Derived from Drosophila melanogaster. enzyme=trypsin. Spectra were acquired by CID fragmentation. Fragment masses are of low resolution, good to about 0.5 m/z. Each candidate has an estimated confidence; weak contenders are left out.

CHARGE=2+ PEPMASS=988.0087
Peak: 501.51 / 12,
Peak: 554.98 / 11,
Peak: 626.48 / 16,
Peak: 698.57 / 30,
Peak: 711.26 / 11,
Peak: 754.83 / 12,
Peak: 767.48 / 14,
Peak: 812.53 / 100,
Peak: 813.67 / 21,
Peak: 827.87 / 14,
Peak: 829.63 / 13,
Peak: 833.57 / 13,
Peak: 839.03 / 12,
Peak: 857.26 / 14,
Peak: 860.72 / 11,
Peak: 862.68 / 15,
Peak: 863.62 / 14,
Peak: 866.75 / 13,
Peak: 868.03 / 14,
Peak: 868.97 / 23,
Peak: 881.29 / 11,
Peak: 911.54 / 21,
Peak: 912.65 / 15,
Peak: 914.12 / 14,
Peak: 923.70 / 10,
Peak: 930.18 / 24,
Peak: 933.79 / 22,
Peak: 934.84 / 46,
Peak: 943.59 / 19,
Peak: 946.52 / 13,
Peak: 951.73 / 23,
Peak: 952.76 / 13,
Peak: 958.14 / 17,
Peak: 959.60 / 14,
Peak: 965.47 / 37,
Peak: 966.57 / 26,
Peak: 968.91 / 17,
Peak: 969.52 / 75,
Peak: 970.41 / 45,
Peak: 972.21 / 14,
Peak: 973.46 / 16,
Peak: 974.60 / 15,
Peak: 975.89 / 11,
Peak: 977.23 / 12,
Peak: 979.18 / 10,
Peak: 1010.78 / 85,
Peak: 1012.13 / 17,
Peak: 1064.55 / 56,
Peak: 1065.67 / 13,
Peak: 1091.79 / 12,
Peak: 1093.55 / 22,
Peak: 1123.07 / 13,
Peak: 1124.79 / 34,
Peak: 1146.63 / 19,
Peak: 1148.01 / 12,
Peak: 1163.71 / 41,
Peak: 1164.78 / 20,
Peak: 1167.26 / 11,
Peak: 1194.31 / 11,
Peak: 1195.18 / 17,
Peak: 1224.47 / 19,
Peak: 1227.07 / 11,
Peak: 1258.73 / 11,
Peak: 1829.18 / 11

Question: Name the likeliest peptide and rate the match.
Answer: {"(pyro)-QEPSYYDVVVNPIDLLK": "99%"}

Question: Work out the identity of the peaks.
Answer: 698.57 -> y6 | 812.53 -> y7 | 813.67 -> y7 13C | 868.03 -> y15++ | 911.54 -> y8 | 912.65 -> y8 13C | 965.47 -> b8 | 966.57 -> b8 13C | 979.18 -> p-H2O++ | 1010.78 -> y9 | 1064.55 -> b9 | 1065.67 -> b9 13C | 1091.79 -> y10-H2O | 1146.63 -> b10-NH3 | 1163.71 -> b10 | 1164.78 -> b10 13C

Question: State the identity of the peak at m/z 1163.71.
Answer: m/z 1163.71 is identified as b10, representing the first 10 residues (QEPSYYDVVV), charge 1+.

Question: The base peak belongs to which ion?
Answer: At m/z 812.53 the ion is y7, which denotes the last 7 residues (NPIDLLK), charge 1+.

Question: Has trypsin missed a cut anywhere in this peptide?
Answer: No, none.

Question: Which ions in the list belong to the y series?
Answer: y6, y7, y8, y9 and y15.